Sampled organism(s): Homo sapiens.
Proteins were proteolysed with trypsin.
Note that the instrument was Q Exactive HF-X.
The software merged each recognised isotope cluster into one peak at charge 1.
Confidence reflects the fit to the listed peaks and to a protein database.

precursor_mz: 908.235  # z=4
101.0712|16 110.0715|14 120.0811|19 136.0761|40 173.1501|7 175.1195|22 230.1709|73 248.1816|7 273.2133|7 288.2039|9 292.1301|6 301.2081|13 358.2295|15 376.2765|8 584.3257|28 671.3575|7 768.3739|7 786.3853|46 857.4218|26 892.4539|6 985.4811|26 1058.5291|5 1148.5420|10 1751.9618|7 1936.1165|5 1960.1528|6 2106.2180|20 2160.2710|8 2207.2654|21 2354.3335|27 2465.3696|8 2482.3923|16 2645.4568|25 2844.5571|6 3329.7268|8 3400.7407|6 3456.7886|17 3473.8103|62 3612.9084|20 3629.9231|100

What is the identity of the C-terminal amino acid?
The residue is arginine (R).

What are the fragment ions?
mz,ion
175.1195,y1 +R
1058.5291,y9
1936.1165,y12 +K(tmt)K(tmt)Y
2106.2180,y14 +GI
2207.2654,y15 +T
2354.3335,y16 +F
2482.3923,y17 +Q
2645.4568,y18 +Y
2844.5571,y20 +AQ
3329.7268,y25
301.2081,b1 +(tmt)-A
358.2295,b2 +G
584.3257,b4 +PE
671.3575,b5 +S
786.3853,b6 +D
857.4218,b7 +A
985.4811,b8 +Q
1148.5420,b9 +Y
2465.3696,y17-NH3
768.3739,b6-H2O
273.2133,a1
3629.9231,parent
292.1301,int QY
101.0712,imm. Q
120.0811,imm. F
136.0761,imm. Y
230.1709,tag ion

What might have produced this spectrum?
#1 (tmt)-AGPESDAQYQFTGIK(tmt)K(tmt)YFNSYTLTGR (prob. 99%)

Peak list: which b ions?
b1, b2, b4, b5, b6, b7, b8 and b9.

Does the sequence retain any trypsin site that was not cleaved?
Count: 2. Location: after K15 and K16.

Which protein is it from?
ATP synthase F(0) complex subunit k, mitochondrial (ATP5MK, Q96IX5), residues 2 to 27.

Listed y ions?
y1, y9, y12, y14, y15, y16, y17, y18, y20 and y25.